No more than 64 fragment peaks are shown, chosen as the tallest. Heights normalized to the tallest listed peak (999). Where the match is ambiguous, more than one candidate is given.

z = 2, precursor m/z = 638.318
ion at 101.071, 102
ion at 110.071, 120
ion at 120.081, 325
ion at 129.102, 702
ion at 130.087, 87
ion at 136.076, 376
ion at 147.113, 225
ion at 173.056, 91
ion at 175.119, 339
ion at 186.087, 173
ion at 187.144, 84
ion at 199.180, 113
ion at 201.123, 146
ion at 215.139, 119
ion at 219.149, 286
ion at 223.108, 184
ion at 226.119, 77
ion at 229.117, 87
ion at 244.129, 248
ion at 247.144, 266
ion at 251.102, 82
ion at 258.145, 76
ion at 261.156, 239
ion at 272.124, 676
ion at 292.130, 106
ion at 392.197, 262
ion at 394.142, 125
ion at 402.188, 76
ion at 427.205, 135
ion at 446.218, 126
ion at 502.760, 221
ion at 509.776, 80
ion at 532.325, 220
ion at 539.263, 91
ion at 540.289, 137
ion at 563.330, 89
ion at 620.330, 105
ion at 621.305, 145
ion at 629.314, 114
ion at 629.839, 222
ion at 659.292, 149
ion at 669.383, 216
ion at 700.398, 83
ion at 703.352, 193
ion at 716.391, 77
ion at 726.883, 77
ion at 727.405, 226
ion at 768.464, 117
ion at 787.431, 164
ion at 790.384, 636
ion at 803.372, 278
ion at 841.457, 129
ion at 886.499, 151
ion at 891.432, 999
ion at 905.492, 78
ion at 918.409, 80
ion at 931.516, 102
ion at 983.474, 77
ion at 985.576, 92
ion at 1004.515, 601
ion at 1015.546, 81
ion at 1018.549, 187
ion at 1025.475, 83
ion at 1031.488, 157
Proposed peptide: DGVLTSYLHDR [0.99]
Modifications: none
Intensity explained: 44%
Cleavages seen: 8 of 10
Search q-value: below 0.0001
Measured neutral mass: 1274.621 Da
Residues whose order the peaks leave open: D1-G2, H9-D10
Identified fragments: 175.12 [y(1)]; 427.21 [y(3)]; 540.29 [y(4)]; 703.35 [y(5)]; 790.38 [y(6)]; 891.43 [y(7)]; 446.22 [y(7)(2+)]; 1004.52 [y(8)]; 502.76 [y(8)(2+)]; 173.06 [b(2)]; 272.12 [b(3)]; 244.13 [a(3)]; 629.31 [p-18(2+)]; 187.14 [internal-LT-28]; 215.14 [internal-LT]; 223.11 [internal-SY-28]; 251.10 [internal-SY]; 110.07 [immonium H]; 136.08 [immonium Y]

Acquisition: enzyme=trypsin. The peptide ions were fragmented by HCD; the mass spectrometer was Orbitrap Exploris 480.